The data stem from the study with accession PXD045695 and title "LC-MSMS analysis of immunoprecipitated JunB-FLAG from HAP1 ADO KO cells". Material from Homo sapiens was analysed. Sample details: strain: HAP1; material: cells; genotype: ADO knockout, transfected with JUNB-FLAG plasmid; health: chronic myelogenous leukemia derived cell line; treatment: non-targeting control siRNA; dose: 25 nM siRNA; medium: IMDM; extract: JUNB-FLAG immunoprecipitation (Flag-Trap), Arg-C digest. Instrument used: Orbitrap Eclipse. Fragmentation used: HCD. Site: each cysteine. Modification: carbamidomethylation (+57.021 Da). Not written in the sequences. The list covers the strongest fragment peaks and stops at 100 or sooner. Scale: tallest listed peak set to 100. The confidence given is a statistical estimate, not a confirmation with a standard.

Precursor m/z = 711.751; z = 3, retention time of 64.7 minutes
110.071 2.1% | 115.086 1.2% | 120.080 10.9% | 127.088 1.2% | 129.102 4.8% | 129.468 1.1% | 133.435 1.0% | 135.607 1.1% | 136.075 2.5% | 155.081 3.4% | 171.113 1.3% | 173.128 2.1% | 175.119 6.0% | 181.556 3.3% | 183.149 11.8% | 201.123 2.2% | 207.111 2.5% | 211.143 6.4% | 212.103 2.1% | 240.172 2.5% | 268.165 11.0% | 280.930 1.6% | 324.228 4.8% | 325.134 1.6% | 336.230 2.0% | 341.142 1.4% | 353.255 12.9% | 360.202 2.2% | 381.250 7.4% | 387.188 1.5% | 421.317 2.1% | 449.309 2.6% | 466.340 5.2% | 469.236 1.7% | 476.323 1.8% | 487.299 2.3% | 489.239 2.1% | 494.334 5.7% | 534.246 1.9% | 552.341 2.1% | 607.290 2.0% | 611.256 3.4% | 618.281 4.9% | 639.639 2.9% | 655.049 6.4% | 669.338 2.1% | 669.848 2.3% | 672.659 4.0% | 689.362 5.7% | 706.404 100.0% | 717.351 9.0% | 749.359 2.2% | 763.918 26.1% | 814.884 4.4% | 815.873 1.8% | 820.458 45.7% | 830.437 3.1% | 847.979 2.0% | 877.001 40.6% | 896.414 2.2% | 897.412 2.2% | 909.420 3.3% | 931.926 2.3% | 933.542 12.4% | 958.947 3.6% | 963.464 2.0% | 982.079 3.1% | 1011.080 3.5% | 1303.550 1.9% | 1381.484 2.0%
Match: LGPLLLDPSLAVRETAAGALR
Estimated confidence: highly likely
Alternatives: -
Modifications: none
Matched intensity: 72%
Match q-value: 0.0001
From protein: HEAT repeat-containing protein 3 (HEATR3, Q7Z4Q2)
Order not fixed by the main ion series: L1-G2, P8-A16, A17-L20
Ions assigned: 127.088 (int(GP-CO)), 155.081 (int(GP)), 171.113 (b(2)), 173.128 (int(SL-CO)), 175.119 (y(1)), 183.149 (int(PL-CO)), 201.123 (int(SL)), 211.143 (int(PL)), 240.172 (a(3)), 268.165 (b(3)), 324.228 (int(PLL)), 353.255 (a(4)), 381.250 (b(4)), 466.340 (a(5)), 476.323 (b(5)-H2O), 487.299 (y(5)), 494.334 (b(5)), 552.341 (int(PLLLD)), 655.049 (y(19)+++), 706.404 (y(14)++), 763.918 (y(15)++), 820.458 (y(16)++), 877.001 (y(17)++), 933.542 (y(18)++), 982.079 (y(19)++)